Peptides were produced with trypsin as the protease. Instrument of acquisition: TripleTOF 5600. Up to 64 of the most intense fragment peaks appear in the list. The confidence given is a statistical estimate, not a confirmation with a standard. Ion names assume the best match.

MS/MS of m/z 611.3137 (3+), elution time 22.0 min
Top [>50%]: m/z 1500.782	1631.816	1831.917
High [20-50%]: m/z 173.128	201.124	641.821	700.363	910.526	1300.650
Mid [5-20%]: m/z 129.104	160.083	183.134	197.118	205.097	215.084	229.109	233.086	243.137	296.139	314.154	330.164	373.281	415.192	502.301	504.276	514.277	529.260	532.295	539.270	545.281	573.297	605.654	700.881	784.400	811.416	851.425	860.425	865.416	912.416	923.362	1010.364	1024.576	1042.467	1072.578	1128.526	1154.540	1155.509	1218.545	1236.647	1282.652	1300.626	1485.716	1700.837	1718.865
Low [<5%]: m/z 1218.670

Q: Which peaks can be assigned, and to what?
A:
| m/z | ion |
|---|---|
| 173.13 | a2 |
| 201.12 | b2 |
| 314.15 | b3-H2O |
| 330.16 | int. TVE |
| 373.28 | y3 |
| 504.28 | y9-NH3(2+) |
| 514.28 | b5-H2O |
| 641.82 | y11-H2O(2+) |
| 700.36 | y12(2+) |
| 851.43 | y15-NH3(2+) |
| 910.53 | y8 |
| 1024.58 | y9 |
| 1282.65 | y11-H2O |
| 1300.65 | y11 |
| 1500.78 | y13 |
| 1631.82 | y14 |
| 1700.84 | y15-H2O |
| 1718.87 | y15 |

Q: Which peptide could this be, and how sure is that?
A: LSMTVEM(ox)NSAHLELLK
Match confidence: almost certain
Not ruled out: none close

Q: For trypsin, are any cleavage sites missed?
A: No.

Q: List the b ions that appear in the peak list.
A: b2.